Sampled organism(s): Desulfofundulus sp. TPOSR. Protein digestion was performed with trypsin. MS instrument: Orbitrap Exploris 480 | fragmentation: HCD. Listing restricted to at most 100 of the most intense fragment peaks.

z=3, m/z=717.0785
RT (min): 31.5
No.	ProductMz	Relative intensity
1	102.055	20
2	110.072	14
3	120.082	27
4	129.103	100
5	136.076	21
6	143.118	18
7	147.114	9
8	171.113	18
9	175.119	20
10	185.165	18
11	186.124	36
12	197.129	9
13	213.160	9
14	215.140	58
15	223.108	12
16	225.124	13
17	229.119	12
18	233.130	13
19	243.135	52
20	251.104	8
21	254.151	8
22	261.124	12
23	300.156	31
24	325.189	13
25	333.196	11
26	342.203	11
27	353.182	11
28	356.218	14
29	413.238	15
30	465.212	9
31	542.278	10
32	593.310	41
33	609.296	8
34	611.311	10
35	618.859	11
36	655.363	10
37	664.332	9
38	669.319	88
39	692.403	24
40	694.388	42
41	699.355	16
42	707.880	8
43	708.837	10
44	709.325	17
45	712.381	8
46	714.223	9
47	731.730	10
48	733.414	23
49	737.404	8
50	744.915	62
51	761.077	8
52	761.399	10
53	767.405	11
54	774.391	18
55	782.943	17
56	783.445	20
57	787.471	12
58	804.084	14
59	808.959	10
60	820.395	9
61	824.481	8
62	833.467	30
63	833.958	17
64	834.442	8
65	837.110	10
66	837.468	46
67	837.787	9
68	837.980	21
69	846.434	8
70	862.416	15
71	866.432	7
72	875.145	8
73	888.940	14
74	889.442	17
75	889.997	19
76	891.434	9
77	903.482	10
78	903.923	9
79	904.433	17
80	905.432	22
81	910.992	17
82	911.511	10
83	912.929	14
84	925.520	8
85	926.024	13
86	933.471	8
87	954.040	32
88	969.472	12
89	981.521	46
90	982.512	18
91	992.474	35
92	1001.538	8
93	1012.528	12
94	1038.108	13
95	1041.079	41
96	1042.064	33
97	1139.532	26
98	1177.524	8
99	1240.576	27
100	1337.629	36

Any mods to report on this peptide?
No modifications to list.

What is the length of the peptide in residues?
Number of residues: 20.

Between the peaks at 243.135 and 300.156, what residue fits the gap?
Peak-to-peak difference 57.021; matches glycine (G), residue mass 57.021.

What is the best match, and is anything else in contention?
ELGALTVGVVTKPFTFEGRK
Posterior probability: 0.99

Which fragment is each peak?
102.055 a1, 120.082 Imm-F, 129.103 y1-H2O, 147.114 y1, 215.140 a2, 225.124 b2-H2O, 243.135 b2, 300.156 b3, 353.182 b4-H2O, 655.363 y11^2, 733.414 y13^2, 737.404 y6, 782.943 y14^2, 783.445 y14^2 M+1, 833.467 y15^2, 889.997 y16^2, 925.520 y17^2, 926.024 y17^2 M+1, 954.040 y18^2, 981.521 y8

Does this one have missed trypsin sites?
The count is 1, after R19.

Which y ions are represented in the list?
y1, y6, y8, y11, y13, y14, y15, y16, y17 and y18.

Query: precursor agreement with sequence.
The deviation from the calculated m/z of 717.0720 is +9.0 ppm.

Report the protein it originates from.
Cell division protein FtsZ (ftsZ, A0A6N7IVS4, Desulfofundulus thermobenzoicus), residues 123 to 142 (shared; other genes: 1).